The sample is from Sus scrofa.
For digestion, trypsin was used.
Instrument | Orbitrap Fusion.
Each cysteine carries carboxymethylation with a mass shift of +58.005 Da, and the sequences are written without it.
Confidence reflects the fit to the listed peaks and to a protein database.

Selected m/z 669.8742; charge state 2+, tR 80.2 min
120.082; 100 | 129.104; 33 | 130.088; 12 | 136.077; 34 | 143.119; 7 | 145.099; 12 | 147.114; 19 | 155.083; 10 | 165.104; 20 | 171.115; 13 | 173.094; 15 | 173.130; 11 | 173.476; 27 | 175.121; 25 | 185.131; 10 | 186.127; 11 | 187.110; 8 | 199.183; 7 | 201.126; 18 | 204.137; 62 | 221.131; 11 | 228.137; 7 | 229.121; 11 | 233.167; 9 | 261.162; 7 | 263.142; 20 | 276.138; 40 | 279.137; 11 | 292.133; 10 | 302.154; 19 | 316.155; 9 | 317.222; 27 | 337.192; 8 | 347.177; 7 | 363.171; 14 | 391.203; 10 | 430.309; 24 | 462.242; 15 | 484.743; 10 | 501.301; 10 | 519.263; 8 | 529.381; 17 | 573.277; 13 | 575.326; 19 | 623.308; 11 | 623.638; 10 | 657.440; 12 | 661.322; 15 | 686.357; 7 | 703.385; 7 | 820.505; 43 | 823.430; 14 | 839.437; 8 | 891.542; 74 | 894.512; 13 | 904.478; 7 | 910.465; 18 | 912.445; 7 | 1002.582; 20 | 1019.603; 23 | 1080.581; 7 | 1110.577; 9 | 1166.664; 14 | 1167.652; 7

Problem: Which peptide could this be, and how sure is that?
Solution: ATFQAYQVLIGK [very strong]

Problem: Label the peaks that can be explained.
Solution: 120.082 imm(F), 129.104 y_1-H2O, 130.088 y_1-NH3, 136.077 imm(Y), 143.119 int IG-CO, 145.099 a_2, 147.114 y_1, 155.083 b_2-H2O, 171.115 int IG, 173.094 b_2, 186.127 y_2-H2O, 187.110 y_2-NH3, 204.137 y_2, 228.137 int QV, 276.138 int FQ, 292.133 int YQ, 302.154 b_3-H2O, 317.222 y_3, 347.177 int FQA, 363.171 int QAY, 391.203 int YQV, 430.309 y_4, 462.242 int AYQV, 519.263 b_5, 529.381 y_5, 575.326 y_10-NH3²⁺, 657.440 y_6, 820.505 y_7, 891.542 y_8, 1002.582 y_9-NH3, 1019.603 y_9, 1166.664 y_10